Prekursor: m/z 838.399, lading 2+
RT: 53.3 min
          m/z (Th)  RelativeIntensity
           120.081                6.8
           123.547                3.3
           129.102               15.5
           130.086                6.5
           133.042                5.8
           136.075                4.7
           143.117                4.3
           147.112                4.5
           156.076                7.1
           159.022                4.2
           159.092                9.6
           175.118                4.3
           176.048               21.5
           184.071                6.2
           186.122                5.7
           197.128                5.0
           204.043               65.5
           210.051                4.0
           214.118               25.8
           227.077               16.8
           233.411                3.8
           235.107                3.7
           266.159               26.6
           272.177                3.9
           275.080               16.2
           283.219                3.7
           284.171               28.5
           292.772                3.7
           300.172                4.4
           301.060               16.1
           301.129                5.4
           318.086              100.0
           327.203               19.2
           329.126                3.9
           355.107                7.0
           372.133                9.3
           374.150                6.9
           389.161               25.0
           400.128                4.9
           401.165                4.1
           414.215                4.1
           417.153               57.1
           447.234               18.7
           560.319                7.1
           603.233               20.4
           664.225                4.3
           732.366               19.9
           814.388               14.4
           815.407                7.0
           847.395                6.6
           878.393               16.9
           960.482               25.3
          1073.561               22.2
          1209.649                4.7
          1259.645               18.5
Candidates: {"[Carbamyl]-C[Carbamidomethyl]NVWILDGDLYHK": "very high"}
Modified residues: carbamylation on the N-terminus and carbamidomethylation on C1 | Theoretical neutral mass: 1674.7824 Da | Precursor neutral mass: 1674.783 Da | Order not shown by the fragments: G8-D9
Peak annotations: {"129.10": "y1-H2O", "130.09": "y1-NH3", "133.04": "imm. C(cam)", "136.08": "imm. Y", "147.11": "y1", "159.09": "imm. W", "176.05": "a1", "186.12": "NV-CO internal", "204.04": "b1", "214.12": "NV internal", "266.16": "y2-H2O", "272.18": "WI-CO internal", "284.17": "y2", "300.17": "WI internal", "301.06": "b2-NH3", "301.13": "YH internal", "318.09": "b2", "389.16": "a3", "400.13": "b3-NH3", "401.17": "LDGD internal", "414.22": "LYH internal", "417.15": "b3", "447.23": "y3", "560.32": "y4", "603.23": "b4", "732.37": "y6", "847.40": "y7", "960.48": "y8", "1073.56": "y9", "1259.65": "y10"}

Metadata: Source species: Homo sapiens. Sample details: material: lung tissue; clinical group: adjacent non-tumor lung; method: label-free LC-MS/MS, Q Exactive, basic reversed-phase fractionation; fraction: bRPLC fraction 11. Protease: trypsin. Ion dissociation was performed by HCD.